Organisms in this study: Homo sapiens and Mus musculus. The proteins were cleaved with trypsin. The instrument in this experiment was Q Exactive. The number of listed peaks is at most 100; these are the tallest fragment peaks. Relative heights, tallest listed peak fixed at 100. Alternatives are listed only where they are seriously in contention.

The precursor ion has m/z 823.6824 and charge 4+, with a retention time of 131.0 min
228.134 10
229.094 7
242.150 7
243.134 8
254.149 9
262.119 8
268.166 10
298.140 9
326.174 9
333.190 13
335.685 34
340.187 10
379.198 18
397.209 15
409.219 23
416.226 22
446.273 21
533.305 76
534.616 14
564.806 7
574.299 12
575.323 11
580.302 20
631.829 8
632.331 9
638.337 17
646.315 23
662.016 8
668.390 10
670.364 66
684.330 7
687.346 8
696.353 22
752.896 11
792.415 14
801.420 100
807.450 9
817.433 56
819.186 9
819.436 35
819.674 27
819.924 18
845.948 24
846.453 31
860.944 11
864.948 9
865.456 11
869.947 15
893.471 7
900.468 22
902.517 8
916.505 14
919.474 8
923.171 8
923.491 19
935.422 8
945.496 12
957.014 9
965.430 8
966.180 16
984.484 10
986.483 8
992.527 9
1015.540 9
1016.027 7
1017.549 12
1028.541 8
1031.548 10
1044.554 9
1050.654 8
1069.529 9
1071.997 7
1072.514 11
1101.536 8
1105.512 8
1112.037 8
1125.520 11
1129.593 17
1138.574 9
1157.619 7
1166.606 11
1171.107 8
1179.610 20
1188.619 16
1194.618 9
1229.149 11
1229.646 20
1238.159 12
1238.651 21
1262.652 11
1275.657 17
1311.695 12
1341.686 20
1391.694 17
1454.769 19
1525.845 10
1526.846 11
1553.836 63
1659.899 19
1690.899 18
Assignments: 228.13 int VQ, 243.13 int IE, 298.14 b3, 333.19 y3, 335.69 y6^2, 340.19 int PIE, 379.20 b4-H2O, 397.21 b4, 409.22 y7^2, 446.27 y4, 533.31 y5, 534.62 y15^3, 580.30 y16^3, 631.83 y12^2, 632.33 y12^2 M+1, 670.36 y6, 687.35 y13-H2O^2, 696.35 y13^2, 752.90 y14^2, 792.42 y15-H2O^2, 801.42 y15^2, 817.43 y7, 819.19 precursor-H2O^4, 819.44 precursor-NH3^4, 845.95 b15^2, 846.45 b15^2 M+1, 860.94 y16-H2O^2, 869.95 y16^2, 916.51 y8, 919.47 y17^2, 984.48 b9, 1015.54 b18^2, 1017.55 y9, 1129.59 b21-NH3^2, 1179.61 b22-H2O^2, 1188.62 b22^2, 1194.62 b11, 1229.15 b23-H2O^2, 1229.65 b23-NH3^2, 1238.16 b23^2, 1238.65 b23^2 M+1, 1262.65 y12, 1311.70 b24^2, 1341.69 b12, 1391.69 y13, 1454.77 b13, 1525.85 a14, 1526.85 a14 M+1, 1553.84 b14, 1690.90 b15
Peptide: LN(-nh3)SVQSSERPLFLVHPIEGSTTVFHSLASR (prob. 55%) / another sequence or form (prob. 45%)
Neutral mass: 3290.700 Da